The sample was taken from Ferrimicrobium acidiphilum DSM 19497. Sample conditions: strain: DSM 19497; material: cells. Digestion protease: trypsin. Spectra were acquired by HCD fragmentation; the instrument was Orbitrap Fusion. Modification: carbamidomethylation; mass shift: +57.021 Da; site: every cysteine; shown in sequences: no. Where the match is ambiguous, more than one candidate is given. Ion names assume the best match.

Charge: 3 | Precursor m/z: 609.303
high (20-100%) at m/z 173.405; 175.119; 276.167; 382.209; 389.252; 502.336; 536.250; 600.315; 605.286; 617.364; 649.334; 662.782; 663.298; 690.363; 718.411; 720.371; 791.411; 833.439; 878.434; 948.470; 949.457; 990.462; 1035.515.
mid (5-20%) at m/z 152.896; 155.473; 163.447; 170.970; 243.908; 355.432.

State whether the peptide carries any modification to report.
The answer is no.

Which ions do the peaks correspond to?
175.119,y1 +R
276.167,y2 +T
389.252,y3 +L
502.336,y4 +I
617.364,y5 +D
718.411,y6 +T
833.439,y7 +D
948.470,y8 +D
1035.515,y9 +S
536.250,b5
649.334,b6 +I
720.371,b7 +A
791.411,b8 +A
878.434,b9 +S
662.782,b13 2+

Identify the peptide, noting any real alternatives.
TPEHAIAASDDTDILTR
Confidence: almost certain, 99%

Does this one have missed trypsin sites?
None present.

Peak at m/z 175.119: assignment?
m/z 175.119 is labelled y1, which refers to the last residue (R), charge 1+.

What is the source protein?
ATP-dependent RNA helicase RhlE (rhlE, A0A0D8FUF0), residues 431 to 447.

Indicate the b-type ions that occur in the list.
b5, b6, b7, b8, b9 and b13.